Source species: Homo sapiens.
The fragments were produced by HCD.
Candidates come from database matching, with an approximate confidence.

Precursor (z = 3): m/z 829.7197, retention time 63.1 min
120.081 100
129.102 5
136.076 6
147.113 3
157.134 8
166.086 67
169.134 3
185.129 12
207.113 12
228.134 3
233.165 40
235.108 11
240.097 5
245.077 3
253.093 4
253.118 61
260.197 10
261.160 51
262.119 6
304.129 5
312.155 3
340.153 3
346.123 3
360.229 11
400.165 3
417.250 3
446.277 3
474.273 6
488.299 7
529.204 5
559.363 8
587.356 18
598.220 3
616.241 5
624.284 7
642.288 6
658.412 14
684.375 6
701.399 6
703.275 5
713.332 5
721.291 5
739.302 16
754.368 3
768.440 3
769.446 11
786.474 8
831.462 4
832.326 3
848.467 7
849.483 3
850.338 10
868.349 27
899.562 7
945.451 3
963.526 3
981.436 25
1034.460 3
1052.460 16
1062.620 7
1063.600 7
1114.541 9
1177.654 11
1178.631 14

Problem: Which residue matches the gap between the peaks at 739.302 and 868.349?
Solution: Difference 129.047, in line with glutamate (E) (residue mass 129.043).

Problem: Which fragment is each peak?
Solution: 166.086 (y1 +F); 253.118 (y2 +S); 340.153 (y3 +S); 624.284 (y5 +HF); 739.302 (y6 +D); 868.349 (y7 +E); 981.436 (y8 +L); 1052.460 (y9 +A); 261.160 (b2 +LF); 360.229 (b3 +V); 417.250 (b4 +G); 474.273 (b5 +G); 587.356 (b6 +L); 701.399 (b7 +N); 848.467 (b8 +F); 235.108 (y2-H2O); 721.291 (y6-H2O); 850.338 (y7-H2O); 1034.460 (y9-H2O); 684.375 (b7-NH3); 233.165 (a2); 446.277 (a5); 559.363 (a6); 157.134 (AL-CO internal); 185.129 (AL internal); 228.134 (LN internal); 245.077 (DE internal); 253.093 (DH internal); 262.119 (NF internal); 346.123 (TDE internal); 400.165 (DHF internal); 529.204 (EDHF internal); 120.081 (immonium F)

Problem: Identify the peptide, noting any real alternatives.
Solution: LFVGGLNFNTDEQALEDHFSSF
Certainty: high

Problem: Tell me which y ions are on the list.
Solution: y1, y2, y3, y5, y6, y7, y8 and y9.

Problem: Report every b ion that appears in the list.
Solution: b2, b3, b4, b5, b6, b7 and b8.

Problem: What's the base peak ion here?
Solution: m/z 120.081 is identified as immonium F, representing the immonium ion of phenylalanine.

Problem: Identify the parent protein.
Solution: RNA-binding protein 3 (RBM3, P98179), residues 8 to 29.